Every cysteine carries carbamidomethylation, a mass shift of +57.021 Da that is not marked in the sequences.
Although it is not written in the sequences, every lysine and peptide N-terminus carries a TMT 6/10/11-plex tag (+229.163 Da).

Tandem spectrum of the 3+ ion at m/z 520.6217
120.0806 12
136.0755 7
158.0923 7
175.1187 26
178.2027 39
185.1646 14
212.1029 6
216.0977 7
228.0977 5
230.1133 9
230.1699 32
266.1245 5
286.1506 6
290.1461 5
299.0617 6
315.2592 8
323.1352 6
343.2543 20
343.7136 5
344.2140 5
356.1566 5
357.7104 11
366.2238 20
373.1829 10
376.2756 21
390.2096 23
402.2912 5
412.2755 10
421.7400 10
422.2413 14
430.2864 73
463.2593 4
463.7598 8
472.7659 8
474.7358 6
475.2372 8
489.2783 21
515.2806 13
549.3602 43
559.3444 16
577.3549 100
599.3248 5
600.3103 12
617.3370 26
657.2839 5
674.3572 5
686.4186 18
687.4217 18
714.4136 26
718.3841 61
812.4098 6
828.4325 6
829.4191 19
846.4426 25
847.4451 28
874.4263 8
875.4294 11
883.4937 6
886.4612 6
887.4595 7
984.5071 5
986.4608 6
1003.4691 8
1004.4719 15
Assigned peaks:
175.1187,y1 +R
390.2096,y3 +SQ
489.2783,y4 +V
617.3370,y5 +Q
718.3841,y6 +T
846.4426,y7 +Q
343.2543,b1 +L
430.2864,b2 +S
577.3549,b3 +F
714.4136,b4 +H
357.7104,b4^2+
421.7400,b5^2+ +Q
158.0923,y1-NH3
286.1506,y2-NH3
373.1829,y3-NH3
599.3248,y5-H2O
600.3103,y5-NH3
828.4325,y7-H2O
829.4191,y7-NH3
412.2755,b2-H2O
559.3444,b3-H2O
463.2593,b6-H2O^2+
315.2592,a1
402.2912,a2
549.3602,a3
686.4186,a4
212.1029,int. QT-H2O
216.0977,int. SQ
230.1133,int. QT
266.1245,int. HQ
120.0806,F immonium
230.1699,cleaved tag
Assignment: LSFHQTQVSQR
P(correct): 99%
Chemical formula: C65[13C]4H111N20[15N]O20 | Calculated monoisotopic mass: 1558.8419 Da | Intensity explained: 67% | Bond coverage: 9 of 10 | From protein: FAST kinase domain-containing protein 4 (Tbrg4, Q91YM4) | Position in protein: 303-313 | Organism: Mus musculus | Order not fixed by the main ion series: S9-Q10

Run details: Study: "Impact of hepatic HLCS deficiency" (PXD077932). Organism of origin: Mus musculus. Sample details: run type: fraction series; material: liver; genotype: Hlcs floxed; time: 24 h fasted; tmt mix: eGFP-injected control and iCre-injected Hlcs liver knockout; fraction: 6. Protease used: trypsin. For these measurements the instrument was Orbitrap Fusion Lumos and fragmentation was done by HCD.